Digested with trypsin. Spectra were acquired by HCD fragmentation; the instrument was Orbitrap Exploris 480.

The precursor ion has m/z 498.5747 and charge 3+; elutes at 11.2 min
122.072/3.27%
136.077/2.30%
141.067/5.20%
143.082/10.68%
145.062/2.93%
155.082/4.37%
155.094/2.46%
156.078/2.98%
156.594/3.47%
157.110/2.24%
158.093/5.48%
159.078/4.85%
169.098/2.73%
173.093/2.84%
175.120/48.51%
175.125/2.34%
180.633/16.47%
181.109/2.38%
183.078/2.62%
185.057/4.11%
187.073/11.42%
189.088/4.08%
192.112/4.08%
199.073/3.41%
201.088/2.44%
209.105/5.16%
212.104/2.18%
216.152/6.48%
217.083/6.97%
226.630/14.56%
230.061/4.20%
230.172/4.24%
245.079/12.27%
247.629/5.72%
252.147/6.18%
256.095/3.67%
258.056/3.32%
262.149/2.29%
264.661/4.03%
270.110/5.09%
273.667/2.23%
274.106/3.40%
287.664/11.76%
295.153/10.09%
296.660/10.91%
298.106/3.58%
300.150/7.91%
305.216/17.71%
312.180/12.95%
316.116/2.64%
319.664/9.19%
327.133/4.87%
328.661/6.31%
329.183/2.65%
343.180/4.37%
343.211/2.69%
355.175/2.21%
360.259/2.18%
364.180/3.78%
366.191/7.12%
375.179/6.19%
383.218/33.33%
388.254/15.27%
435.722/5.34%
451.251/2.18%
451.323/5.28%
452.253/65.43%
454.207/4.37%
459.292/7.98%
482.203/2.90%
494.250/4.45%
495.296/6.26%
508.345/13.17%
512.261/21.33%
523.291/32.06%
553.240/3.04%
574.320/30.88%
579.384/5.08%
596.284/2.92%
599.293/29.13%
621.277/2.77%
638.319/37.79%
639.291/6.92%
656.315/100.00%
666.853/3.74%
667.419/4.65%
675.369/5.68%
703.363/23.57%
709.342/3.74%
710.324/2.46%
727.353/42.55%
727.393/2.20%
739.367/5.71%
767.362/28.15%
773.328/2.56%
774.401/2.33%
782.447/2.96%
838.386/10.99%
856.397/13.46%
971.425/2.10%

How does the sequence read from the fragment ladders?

Precursor: m/z 498.5747; charge: 3+; neutral mass: 1492.702 Da.

For the y series, read from the C-terminus and start from water plus a proton (19.018):
y1 175.120: +156.102 = R
y2 312.180: +137.060 = H
y3 383.218: +71.038 = A
y4 512.261: +129.043 = E
y5 599.293: +87.032 = S
y6 656.315: +57.022 = G
y7 727.353: +71.038 = A
y8 856.397: +129.044 = E
y9 971.425: +115.028 = D
Gap from the last y ion to MH+: 522.28 = a gap (could be A + M(+15.99), or M + S, after taking off the terminal +304.21, in either order)

b series, read from the N-terminus, beginning at a proton (1.007):
b1 452.253: +451.246 = M(+15.99) with the terminal +304.21
b2 523.291: +71.038 = A
b3 638.319: +115.028 = D
b4 767.362: +129.043 = E

The peptide matched here is (tmtpro)-M(ox)ADEAGSEAHR; its mass is calculated as 1492.690 Da.

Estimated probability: 0.99
Annotation:
- 175.120: y1
- 312.180: y2
- 156.594: y2²⁺
- 383.218: y3
- 192.112: y3²⁺
- 512.261: y4
- 599.293: y5
- 300.150: y5²⁺
- 656.315: y6
- 328.661: y6²⁺
- 727.353: y7
- 364.180: y7²⁺
- 856.397: y8
- 971.425: y9
- 452.253: b1
- 523.291: b2
- 638.319: b3
- 767.362: b4
- 157.110: y1-H2O
- 158.093: y1-NH3
- 295.153: y2-NH3
- 366.191: y3-NH3
- 494.250: y4-H2O
- 247.629: y4-H2O²⁺
- 639.291: y6-NH3
- 709.342: y7-H2O
- 710.324: y7-NH3
- 355.175: y7-H2O²⁺
- 459.292: b2-CH4SO
- 574.320: b3-CH4SO
- 703.363: b4-CH4SO
- 774.401: b5-CH4SO
- 495.296: a2
- 739.367: a4
- 145.062: internal GS
- 159.078: internal AD-CO
- 173.093: internal EA-CO
- 181.109: internal AH-CO
- 183.078: internal EA-H2O
- 187.073: internal AD
- 189.088: internal SE-CO
- 199.073: internal SE-H2O
- 201.088: internal EA
- 209.105: internal AH
- 217.083: internal SE
- 245.079: internal DE
- 256.095: internal GSE-H2O
- 274.106: internal GSE
- 298.106: internal ADE-H2O
- 316.116: internal ADE
- 305.216: cleaved tag